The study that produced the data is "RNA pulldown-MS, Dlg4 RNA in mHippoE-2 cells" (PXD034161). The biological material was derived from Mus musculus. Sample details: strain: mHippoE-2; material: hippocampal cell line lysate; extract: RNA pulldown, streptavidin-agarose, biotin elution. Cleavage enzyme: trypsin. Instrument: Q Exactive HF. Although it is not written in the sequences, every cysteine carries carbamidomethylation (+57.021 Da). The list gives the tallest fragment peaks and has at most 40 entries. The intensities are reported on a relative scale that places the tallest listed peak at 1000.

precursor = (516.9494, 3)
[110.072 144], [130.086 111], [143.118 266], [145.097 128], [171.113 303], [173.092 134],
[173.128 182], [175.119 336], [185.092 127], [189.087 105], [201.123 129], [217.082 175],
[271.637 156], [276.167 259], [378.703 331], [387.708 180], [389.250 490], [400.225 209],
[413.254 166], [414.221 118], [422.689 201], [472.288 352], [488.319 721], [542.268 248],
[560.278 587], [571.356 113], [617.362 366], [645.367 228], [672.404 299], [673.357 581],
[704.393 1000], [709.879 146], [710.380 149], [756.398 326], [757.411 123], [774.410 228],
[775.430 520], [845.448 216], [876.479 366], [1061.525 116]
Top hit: RTQSSLTASEVLTR (99%)
Modified residues: none
Chemical formula: C63H113N21O24
Calculated monoisotopic mass: 1547.8267 Da
Precursor mass error: -0.2 ppm
Intensity explained: 75%
Bonds covered: 9 of 13
Observed mass: 1547.826 Da
Fragment matches: {"y1": 175.119, "y2": 276.167, "y3": 389.250, "y4": 488.319, "y5": 617.362, "y6": 704.393, "y7": 775.430, "y8": 876.479, "b5": 560.278, "b6": 673.357, "b7": 774.410, "b7^2+": 387.708, "b8": 845.448, "b10": 1061.525, "b5-H2O": 542.268, "b5-H2O^2+": 271.637, "b7-H2O": 756.398, "b7-H2O^2+": 378.703, "b8-H2O^2+": 414.221, "a6": 645.367, "internal TA-CO": 145.097, "internal TA": 173.092, "internal SL-CO": 173.128, "internal SE-CO": 189.087, "internal SL": 201.123, "internal SE": 217.082}